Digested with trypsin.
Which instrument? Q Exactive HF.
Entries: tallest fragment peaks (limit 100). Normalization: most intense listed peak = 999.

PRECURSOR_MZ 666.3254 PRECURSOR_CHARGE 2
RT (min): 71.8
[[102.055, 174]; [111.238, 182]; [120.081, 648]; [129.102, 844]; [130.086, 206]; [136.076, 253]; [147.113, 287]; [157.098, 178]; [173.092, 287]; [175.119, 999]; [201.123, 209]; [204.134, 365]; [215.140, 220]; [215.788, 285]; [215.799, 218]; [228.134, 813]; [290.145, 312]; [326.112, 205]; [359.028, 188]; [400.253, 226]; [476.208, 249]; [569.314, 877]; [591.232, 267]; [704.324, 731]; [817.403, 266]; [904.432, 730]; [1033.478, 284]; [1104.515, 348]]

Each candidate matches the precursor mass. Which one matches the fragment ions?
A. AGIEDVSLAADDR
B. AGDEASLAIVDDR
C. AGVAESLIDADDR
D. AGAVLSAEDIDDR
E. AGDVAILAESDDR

Answer C: AGVAESLIDADDR. The number of matched b and y ions is 3 for A, 2 for B, 10 for C, 3 for D and 2 for E.

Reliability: firm, 99%
Fragment ions:
175.12: y1
290.15: y2
476.21: y4
591.23: y5
704.32: y6
817.40: y7
904.43: y8
1033.48: y9
1104.52: y10
228.13: b3
129.10: int GV-28
157.10: int GV
201.12: int SL
102.06: immonium E